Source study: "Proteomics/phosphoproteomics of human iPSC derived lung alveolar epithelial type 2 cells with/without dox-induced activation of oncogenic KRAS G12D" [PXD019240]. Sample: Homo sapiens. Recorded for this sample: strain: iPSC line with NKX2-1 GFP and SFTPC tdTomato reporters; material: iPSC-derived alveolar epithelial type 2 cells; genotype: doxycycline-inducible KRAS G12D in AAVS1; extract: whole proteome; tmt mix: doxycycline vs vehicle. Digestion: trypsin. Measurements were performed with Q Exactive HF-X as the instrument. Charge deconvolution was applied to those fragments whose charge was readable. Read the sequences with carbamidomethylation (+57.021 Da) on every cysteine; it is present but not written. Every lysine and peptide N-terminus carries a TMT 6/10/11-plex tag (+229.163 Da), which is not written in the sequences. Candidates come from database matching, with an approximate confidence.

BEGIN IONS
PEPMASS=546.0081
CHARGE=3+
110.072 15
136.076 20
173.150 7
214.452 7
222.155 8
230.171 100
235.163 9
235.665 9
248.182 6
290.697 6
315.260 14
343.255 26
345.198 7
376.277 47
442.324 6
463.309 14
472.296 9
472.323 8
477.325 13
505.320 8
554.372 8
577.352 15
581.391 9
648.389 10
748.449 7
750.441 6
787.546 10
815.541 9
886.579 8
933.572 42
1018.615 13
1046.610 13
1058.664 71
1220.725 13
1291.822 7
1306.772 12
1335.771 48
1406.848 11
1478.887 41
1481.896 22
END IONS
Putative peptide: DKLACITK - 0.99
Modified residues: only the fixed ones
Molecular formula: C64[13C]12H133N14[15N]3O19S
Monoisotopic mass: 1634.9998 Da
Intensity explained: 33%
Backbone bonds with an ion: 6 of 7
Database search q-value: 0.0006
From protein: Rab5 GDP/GTP exchange factor (RABGEF1, Q9UJ41)
Species: Homo sapiens
Neutral mass: 1635.002 Da
Residues whose order the peaks leave open: K2-L3
Assigned peaks: 376.277 y1 | 477.325 y2 | 750.441 y4 | 1291.822 y7 | 345.198 b1 | 815.541 b3 | 886.579 b4 | 1046.610 b5 | 787.546 a3 | 1018.615 a5 | 230.171 tag ion